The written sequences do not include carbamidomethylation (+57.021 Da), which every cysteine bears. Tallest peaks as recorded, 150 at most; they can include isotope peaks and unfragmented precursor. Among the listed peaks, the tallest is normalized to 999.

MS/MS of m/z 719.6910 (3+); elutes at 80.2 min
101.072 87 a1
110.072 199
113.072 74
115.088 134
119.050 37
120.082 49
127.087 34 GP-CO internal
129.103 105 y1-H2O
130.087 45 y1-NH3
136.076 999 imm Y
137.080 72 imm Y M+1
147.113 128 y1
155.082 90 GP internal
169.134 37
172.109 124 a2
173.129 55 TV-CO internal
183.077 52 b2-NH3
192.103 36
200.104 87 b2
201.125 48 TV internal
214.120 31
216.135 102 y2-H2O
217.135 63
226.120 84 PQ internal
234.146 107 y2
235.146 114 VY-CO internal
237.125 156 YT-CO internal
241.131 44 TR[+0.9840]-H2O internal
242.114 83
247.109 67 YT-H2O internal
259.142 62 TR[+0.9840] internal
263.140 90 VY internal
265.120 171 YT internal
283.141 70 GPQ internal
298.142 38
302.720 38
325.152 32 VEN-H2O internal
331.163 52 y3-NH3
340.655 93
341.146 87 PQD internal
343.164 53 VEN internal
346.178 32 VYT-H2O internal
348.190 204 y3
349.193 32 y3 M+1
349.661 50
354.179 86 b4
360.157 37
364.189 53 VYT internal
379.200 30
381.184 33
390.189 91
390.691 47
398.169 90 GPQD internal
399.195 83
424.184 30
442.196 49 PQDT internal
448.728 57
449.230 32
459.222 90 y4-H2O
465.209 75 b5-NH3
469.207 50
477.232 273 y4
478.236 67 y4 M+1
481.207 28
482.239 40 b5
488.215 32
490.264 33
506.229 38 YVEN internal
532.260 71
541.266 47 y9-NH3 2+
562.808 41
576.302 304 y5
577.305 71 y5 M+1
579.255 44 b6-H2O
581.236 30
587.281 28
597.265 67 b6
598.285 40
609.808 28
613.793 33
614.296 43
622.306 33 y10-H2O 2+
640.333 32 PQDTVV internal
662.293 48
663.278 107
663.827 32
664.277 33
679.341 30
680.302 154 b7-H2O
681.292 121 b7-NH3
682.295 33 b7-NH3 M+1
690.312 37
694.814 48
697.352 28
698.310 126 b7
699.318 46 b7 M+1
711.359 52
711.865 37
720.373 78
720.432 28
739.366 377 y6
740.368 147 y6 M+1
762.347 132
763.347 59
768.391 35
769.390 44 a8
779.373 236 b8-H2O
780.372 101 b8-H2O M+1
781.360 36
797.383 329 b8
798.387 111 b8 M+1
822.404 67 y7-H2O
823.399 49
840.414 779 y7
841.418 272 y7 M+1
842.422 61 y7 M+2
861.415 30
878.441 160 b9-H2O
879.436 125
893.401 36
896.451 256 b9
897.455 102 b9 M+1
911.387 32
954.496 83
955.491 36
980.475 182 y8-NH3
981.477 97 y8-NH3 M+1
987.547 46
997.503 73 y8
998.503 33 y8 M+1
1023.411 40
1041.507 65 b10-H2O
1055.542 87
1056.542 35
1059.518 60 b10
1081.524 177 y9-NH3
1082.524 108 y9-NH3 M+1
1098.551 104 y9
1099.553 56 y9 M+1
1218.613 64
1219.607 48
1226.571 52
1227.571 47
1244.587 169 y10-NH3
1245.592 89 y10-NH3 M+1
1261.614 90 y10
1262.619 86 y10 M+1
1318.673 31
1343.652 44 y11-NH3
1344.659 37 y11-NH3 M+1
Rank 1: QAGPQDTVVYTR[+0.9840]TYVENSK
Conf.: confident
Modified residues: citrullination on R12
Formula: C93H145N25O34
Explained intensity: 74%
Bonds covered: 16 of 18
Taxon: Homo sapiens
Measured neutral mass: 2156.051 Da
Stretches of unproven order: Q1-A2, G3-P4

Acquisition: This sample is of Homo sapiens origin. Sample details: material: saliva; clinical group: healthy. Enzymatic digestion was performed using trypsin. Fragment ions were generated by HCD.